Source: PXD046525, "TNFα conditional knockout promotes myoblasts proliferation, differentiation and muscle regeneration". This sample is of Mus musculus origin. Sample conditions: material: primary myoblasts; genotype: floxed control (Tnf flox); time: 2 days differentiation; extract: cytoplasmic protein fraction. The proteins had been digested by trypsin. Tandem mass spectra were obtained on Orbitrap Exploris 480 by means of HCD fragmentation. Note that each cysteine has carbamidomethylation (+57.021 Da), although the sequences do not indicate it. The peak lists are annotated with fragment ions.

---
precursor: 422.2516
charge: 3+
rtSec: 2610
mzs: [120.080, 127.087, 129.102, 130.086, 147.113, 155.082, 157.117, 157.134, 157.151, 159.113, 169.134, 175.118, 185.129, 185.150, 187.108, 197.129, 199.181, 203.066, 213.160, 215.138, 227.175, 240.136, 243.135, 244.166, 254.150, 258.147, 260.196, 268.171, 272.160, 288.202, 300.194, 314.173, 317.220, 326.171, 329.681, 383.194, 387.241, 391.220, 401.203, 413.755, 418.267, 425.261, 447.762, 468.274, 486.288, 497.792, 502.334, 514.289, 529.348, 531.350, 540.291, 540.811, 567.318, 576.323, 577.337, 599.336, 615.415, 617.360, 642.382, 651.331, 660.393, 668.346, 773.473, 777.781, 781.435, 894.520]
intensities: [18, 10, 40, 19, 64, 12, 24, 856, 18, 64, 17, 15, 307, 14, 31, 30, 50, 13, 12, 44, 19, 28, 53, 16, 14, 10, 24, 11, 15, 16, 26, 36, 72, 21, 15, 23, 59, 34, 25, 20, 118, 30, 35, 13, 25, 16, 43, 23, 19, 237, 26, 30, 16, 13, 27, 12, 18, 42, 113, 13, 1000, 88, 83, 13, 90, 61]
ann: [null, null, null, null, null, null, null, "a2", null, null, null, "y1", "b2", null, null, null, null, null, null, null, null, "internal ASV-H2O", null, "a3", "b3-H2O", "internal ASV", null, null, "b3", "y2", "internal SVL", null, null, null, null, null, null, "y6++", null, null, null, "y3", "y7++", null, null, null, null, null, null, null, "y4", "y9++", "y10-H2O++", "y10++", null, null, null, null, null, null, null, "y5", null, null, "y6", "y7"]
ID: LASVLLQDHIR
P(correct): 99%
PTMs: none
Calculated mass: 1263.7299 Da
Error: +2.4 ppm
Backbone bonds with an ion: 10 of 10
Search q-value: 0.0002
Residues the ladder does not order: none